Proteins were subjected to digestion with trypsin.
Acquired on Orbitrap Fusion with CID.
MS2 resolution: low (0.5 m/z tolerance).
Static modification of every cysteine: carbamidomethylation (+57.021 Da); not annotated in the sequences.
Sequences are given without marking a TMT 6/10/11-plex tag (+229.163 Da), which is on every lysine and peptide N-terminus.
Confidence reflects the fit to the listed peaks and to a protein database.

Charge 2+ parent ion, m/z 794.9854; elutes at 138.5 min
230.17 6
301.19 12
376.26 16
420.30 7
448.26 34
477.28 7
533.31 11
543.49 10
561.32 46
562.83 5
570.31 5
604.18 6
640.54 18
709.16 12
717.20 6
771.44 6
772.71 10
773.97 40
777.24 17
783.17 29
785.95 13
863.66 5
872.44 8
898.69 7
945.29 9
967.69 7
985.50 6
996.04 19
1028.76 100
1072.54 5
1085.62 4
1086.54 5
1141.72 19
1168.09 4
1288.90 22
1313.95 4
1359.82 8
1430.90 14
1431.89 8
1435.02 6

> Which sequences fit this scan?
AFLPLTLSLQTR
Certainty: 0.99

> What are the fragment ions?
1028.76: y9 | 1141.72: y10 | 1288.90: y11 | 301.19: b1 | 448.26: b2 | 561.32: b3 | 771.44: b5 | 872.44: b6 | 985.50: b7 | 1072.54: b8 | 1313.95: b10 | 967.69: b7-H2O | 420.30: a2 | 533.31: a3 | 785.95: precursor-H2O^2